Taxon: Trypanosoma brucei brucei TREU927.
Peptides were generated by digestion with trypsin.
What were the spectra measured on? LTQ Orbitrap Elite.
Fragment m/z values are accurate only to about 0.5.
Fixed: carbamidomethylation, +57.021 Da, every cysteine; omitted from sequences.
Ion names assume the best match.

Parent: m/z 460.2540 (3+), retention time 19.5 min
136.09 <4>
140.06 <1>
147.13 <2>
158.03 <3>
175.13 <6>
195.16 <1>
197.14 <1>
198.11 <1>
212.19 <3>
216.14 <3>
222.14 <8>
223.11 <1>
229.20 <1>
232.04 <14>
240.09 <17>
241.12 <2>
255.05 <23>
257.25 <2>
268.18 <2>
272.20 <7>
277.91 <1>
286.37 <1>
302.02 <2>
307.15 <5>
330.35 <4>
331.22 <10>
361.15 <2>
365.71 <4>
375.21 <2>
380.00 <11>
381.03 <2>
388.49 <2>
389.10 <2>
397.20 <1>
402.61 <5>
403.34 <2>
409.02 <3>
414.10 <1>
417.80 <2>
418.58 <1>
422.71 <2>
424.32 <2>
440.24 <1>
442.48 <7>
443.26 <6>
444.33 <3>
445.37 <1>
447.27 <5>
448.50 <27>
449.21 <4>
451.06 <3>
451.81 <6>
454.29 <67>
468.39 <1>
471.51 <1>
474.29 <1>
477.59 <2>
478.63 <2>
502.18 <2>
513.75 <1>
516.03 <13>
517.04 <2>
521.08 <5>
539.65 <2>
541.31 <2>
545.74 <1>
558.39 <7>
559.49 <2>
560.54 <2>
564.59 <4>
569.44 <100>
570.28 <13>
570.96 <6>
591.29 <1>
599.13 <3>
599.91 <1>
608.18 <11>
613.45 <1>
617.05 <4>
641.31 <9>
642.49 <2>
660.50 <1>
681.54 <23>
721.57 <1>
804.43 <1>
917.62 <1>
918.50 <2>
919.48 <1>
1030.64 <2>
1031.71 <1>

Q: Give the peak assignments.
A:
y3	331.22
y5	558.39
y9(2+)	569.44
y9(3+)	380.00
y2-18	216.14
b5-17	641.31
b8-18	1030.64
b8-18(2+)	516.03
b10-18(2+) or b10-17(2+)	608.18
precursor-18(3+)	454.29
imm(Y)	136.09
y5 iso1	559.49
b5-17 iso1	642.49
b8-18 iso1	1031.71

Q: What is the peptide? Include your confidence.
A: QIRPYYNLPSK, almost certain

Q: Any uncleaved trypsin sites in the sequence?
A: None present.